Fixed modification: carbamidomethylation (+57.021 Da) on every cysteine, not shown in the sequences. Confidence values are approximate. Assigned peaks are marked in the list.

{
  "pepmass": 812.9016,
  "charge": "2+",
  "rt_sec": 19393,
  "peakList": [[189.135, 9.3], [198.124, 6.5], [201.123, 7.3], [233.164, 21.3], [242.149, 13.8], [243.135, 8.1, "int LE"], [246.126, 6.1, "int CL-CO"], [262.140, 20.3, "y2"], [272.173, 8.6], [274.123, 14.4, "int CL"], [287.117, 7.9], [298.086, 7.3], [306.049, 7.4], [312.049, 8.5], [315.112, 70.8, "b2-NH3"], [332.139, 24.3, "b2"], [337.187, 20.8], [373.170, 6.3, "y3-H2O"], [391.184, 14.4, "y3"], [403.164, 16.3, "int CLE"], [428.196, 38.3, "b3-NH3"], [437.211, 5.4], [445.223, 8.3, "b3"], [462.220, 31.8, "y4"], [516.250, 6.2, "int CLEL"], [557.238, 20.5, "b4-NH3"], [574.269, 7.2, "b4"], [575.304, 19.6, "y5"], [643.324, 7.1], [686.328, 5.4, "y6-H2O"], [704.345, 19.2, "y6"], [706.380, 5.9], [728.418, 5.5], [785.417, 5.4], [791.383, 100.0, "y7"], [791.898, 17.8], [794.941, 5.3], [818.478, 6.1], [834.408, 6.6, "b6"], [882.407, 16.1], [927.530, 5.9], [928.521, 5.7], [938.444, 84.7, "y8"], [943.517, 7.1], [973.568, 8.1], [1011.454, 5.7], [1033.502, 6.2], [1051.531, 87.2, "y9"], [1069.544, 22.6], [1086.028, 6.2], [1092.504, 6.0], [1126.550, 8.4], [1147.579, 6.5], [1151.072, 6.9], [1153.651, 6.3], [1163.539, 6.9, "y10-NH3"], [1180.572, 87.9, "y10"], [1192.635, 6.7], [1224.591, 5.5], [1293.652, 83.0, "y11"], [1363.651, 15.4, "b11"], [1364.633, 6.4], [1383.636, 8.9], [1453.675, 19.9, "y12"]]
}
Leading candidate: (carb)-KCLELFSELAEDK
Conf.: secure, 99%
Other contenders: -
Modified residues: carbamylation on the N-terminus
Bond coverage: 11 of 12
Protein: Heat shock protein HSP 90-beta (HSP90AB1, P08238)
Organism: Homo sapiens
Order taken from the database: D12-K13

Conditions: Organism: Homo sapiens. Sample conditions: material: cell lysate tryptic digest; method: 1D RP UHPLC-MS/MS, 600 min gradient. Proteins were subjected to digestion with trypsin. The peptide ions were fragmented by HCD.